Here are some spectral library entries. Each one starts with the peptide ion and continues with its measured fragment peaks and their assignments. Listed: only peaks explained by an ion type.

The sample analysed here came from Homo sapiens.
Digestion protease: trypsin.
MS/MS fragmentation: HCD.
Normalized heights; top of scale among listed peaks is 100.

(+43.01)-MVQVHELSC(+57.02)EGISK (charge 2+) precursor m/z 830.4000
129.102 65 y1-H2O
130.086 29 y1-NH3
133.043 6 C(cam) immonium
147.058 19 a1
147.112 37 y1
175.053 100 b1
200.139 8 internal-VQ-CO
216.133 6 y2-H2O
228.133 47 internal-VQ
234.144 79 y2
237.134 6 internal-VH
267.109 22 internal-HE
274.121 50 b2
347.101 7 internal-C(+57.02)EG
366.178 5 internal-VHE
402.179 30 b3
404.249 27 y4
501.251 7 b4
580.276 20 y10(2+)
580.775 21 y10(2+)+i
638.308 29 b5
693.325 6 y6
767.356 18 b6
780.355 21 y7
880.435 14 b7
893.448 24 y8
1004.470 5 y9-H2O
1005.468 6 y9-NH3
1022.483 35 y9
1159.533 47 y10
1258.612 17 y11
1313.566 7 b11
Confidence: highly likely, 90%

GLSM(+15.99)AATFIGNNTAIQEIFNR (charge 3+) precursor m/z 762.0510
120.080 21 F immonium
143.118 21 a2
171.113 14 b2
175.119 17 y1
235.075 19 internal-SM(+15.99)
240.134 10 b3-H2O
258.108 15 internal-QE
272.135 10 y2-NH3
285.155 9 internal-IGN
288.102 9 internal-SM(+15.99)A-H2O
289.162 17 y2
306.112 10 internal-SM(+15.99)A
313.186 7 internal-AIQ
371.193 12 internal-IQE
387.165 12 b4-H2O
394.706 16 y6-H2O(2+)
412.219 12 b5-CH4SO
436.228 31 y3
476.218 7 b5
532.290 7 y4-NH3
547.256 10 b6
549.313 46 y4
630.290 10 b7-H2O
678.354 47 y5
777.366 9 b8-H2O
789.394 14 y6-NH3
806.414 100 y6
890.451 15 b9-H2O
919.498 78 y7
990.535 73 y8
1091.583 22 y9
1358.693 11 y12-H2O
Confidence: almost certain, 99%